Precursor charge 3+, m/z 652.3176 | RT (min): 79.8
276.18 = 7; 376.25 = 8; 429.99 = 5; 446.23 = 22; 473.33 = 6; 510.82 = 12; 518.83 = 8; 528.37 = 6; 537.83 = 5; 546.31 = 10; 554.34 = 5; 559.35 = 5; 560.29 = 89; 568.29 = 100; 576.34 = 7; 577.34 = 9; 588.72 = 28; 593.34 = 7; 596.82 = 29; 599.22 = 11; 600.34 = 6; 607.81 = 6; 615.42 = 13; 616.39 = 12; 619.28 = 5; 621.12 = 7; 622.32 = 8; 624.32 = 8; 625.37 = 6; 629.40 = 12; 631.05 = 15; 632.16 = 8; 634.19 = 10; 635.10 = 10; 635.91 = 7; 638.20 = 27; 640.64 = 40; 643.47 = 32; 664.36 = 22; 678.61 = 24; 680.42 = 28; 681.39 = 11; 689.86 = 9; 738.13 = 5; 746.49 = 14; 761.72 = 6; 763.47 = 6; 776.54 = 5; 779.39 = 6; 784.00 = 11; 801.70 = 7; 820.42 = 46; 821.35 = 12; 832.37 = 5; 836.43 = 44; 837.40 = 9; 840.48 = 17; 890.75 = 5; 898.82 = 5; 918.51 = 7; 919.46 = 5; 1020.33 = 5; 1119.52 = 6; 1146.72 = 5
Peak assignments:
* 276.18 = y2 +TR
* 446.23 = y4 +GL
* 593.34 = y5 +M(ox)
* 680.42 = y6 +S
* 779.39 = y7 +V
* 836.43 = y8 +G
* 615.42 = b3 +(tmt)-QEQ
* 746.49 = b4 +M
* 1020.33 = b6 +C(cam)N
* 510.82 = b6++
* 1119.52 = b7 +V
* 560.29 = b7++
* 588.72 = b8++ +G
* 638.20 = b9++ +V
* 784.00 = b12++ +SM(ox)G
* 840.48 = b13++ +L
* 576.34 = y5-NH3
* 629.40 = b9-H2O++
* 681.39 = y6 isotope
* 837.40 = y8 isotope
Suggested sequence: (tmt)-QEQMC(cam)NVGVSM(ox)GLTR, probability 0.98
Monoisotopic mass: 1953.9273 Da
Precursor error: +1.9 ppm
Matched intensity: 40%
Bond coverage: 10 of 14
Protein's organism: Homo sapiens
Precursor neutral mass: 1953.931 Da

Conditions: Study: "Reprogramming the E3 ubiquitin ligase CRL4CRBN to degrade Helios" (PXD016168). In terms of species, the sample is from Homo sapiens. Sample details: run type: fraction series; strain: Jurkat; material: cells; health: T-cell acute lymphoblastic leukemia cell line; time: 4 hours; tmt channels: vehicle (DMSO) x3, ALV1 1 µM, ALV2 1 µM; fraction: 1. Digestion: trypsin. The mass spectrometer used was Orbitrap Fusion Lumos, with CID as the fragmentation method. Fragment m/z values are accurate only to about 0.5.